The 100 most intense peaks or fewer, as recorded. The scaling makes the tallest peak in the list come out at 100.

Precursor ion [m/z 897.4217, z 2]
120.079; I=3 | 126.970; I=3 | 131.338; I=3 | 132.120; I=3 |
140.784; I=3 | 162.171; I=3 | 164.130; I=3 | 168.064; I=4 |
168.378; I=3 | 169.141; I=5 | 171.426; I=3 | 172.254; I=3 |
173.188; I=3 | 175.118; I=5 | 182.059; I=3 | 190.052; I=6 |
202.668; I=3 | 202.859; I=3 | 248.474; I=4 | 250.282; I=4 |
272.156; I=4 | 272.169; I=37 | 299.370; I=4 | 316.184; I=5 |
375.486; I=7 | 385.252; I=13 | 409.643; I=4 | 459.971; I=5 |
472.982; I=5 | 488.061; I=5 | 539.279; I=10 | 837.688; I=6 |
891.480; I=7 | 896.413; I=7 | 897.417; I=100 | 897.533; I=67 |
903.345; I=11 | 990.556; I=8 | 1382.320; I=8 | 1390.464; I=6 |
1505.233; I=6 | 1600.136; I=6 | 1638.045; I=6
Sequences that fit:
* [Acetyl]-M[Oxidation]ENDAGQVTELYIPR (confidence 90%)
Modified residues: acetylation on the N-terminus and oxidation on M1; Formula: C76H120N20O28S; Theoretical neutral mass: 1792.8302 Da; Explained intensity: 46%; Backbone bonds with an ion: 6 of 14; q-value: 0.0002; Protein: Small ribosomal subunit protein eS21z (RPS21B, Q9M337); Location: 1-15; Observed mass: 1792.829 Da
Assignments:
175.12  y1
272.17  y2
385.25  y3
891.48  y7
990.56  y8
190.05  b1
903.35  b8
897.42  precursor++

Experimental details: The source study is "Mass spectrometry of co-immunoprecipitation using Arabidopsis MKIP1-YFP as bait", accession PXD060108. Taxon: Arabidopsis thaliana. Proteolysis was carried out with trypsin. The mass spectrometer was Q Exactive. The peak lists were processed by MaxQuant, which moves fragments of known charge to their 1+ m/z.